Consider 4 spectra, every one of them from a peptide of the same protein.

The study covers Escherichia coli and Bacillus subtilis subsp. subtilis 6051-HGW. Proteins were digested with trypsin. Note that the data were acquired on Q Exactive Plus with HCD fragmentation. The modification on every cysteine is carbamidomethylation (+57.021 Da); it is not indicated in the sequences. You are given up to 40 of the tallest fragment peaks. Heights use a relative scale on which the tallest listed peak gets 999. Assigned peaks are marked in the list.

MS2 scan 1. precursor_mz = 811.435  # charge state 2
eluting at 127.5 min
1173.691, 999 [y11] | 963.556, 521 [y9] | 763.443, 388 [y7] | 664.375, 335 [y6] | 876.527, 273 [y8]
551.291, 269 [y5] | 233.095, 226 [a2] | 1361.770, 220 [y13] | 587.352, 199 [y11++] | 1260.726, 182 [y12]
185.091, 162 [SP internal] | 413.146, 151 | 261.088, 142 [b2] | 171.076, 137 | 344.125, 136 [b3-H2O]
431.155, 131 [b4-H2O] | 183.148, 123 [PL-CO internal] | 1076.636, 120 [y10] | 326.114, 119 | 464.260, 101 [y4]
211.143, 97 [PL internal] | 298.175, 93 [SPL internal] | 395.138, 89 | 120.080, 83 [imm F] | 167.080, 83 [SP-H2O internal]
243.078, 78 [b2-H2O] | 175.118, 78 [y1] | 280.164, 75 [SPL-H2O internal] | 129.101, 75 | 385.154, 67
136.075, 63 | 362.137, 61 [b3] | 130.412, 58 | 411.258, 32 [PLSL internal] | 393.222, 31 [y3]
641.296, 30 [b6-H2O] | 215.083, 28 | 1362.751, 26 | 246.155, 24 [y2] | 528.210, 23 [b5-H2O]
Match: EMTSPLSLVISAFAR
ID confidence: 0.99

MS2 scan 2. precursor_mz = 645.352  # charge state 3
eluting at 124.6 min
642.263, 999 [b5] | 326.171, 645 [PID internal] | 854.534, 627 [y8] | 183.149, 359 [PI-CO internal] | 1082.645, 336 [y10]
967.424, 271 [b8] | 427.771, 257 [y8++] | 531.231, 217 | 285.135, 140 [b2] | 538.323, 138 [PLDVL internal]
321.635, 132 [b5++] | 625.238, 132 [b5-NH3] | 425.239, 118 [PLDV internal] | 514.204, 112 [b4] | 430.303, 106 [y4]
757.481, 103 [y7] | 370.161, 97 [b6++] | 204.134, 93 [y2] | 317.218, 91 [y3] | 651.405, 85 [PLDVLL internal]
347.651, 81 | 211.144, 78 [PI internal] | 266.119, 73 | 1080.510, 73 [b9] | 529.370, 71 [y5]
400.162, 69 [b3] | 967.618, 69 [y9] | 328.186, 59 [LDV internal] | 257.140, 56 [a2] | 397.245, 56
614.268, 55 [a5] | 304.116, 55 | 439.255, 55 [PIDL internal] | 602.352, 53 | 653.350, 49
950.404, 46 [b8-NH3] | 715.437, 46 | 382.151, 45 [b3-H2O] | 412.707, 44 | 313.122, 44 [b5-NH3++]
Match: HFDNQPIDLPLDVLLGK
ID confidence: 0.99

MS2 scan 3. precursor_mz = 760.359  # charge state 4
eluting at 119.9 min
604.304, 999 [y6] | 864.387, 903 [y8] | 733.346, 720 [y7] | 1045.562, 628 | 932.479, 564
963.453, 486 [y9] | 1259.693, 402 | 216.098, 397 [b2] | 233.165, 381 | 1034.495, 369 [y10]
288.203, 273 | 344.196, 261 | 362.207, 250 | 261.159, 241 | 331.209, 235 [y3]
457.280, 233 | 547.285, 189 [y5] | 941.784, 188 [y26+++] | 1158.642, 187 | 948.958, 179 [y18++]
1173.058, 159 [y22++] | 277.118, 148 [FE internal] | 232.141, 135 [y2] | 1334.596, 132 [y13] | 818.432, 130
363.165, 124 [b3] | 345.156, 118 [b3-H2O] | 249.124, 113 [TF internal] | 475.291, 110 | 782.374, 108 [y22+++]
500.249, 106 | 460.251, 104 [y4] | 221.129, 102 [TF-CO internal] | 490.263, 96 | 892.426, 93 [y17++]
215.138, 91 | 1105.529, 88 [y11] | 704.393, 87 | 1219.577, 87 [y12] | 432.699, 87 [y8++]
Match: NTFETTPDHVLSAYKDNAAVMEGSEVGR
ID confidence: 0.99
Further peaks fit a co-eluting peptide: FITIINNTLSDIR/2 at m/z 760.43, with 261.159 is b2, 288.203 is y2, 362.207 is b3, 475.291 is b4, 490.263 is y4, 704.393 is y6, 818.432 is y7, 932.479 is y8, 1045.562 is y9, 1158.642 is y10, 1259.693 is y11

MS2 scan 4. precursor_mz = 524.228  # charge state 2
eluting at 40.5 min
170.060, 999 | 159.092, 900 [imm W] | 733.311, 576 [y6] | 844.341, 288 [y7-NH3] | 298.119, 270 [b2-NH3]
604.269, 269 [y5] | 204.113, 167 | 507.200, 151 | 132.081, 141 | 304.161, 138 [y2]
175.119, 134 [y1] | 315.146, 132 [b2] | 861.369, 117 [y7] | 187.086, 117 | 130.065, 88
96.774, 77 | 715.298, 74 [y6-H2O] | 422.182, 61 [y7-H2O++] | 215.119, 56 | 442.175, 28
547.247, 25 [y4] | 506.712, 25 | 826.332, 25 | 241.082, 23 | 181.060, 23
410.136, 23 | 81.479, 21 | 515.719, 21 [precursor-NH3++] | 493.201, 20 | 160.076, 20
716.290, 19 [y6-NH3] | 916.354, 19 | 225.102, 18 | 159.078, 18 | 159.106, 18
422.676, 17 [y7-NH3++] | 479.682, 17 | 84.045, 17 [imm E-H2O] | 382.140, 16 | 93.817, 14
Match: WQEGNEER
ID confidence: 0.99

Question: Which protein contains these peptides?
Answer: Phosphoribosylformylglycinamidine synthase (purL, Q8XA46, Escherichia coli).

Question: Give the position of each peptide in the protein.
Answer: NTFETTPDHVLSAYKDNAAVMEGSEVGR (243-270), HFDNQPIDLPLDVLLGK (592-608), WQEGNEER (785-792), EMTSPLSLVISAFAR (793-807).

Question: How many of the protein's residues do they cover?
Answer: 68 of 1295 residues, which is 5%.